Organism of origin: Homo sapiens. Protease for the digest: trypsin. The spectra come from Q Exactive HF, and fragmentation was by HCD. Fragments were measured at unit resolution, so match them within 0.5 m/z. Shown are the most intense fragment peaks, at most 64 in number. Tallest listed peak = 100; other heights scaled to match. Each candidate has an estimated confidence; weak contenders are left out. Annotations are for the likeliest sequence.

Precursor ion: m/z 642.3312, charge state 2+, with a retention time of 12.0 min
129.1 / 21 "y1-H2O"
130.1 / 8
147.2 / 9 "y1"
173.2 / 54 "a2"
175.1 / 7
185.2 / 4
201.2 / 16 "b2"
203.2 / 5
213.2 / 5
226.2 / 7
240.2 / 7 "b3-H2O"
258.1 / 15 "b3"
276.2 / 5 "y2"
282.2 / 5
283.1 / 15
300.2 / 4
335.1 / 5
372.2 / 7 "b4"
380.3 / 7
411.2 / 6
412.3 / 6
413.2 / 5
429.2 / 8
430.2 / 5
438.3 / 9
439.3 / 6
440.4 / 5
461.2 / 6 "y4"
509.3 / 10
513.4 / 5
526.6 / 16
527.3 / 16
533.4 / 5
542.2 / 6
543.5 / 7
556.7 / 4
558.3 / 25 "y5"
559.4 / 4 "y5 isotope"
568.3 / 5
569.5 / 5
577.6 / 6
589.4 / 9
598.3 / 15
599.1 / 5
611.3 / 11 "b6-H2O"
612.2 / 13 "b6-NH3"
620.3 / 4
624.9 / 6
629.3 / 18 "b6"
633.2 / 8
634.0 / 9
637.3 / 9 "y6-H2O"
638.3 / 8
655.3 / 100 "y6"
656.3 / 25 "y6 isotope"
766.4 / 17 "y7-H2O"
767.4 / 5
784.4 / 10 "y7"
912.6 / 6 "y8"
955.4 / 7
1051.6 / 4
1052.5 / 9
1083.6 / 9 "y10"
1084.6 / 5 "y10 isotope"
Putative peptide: SLGNKEPPGQEK
Reliability: 99%
Mass error: -3.0 ppm | Matched intensity: 57% | Organism: Homo sapiens | Observed mass: 1282.648 Da | Specificity: one end was not made by the enzyme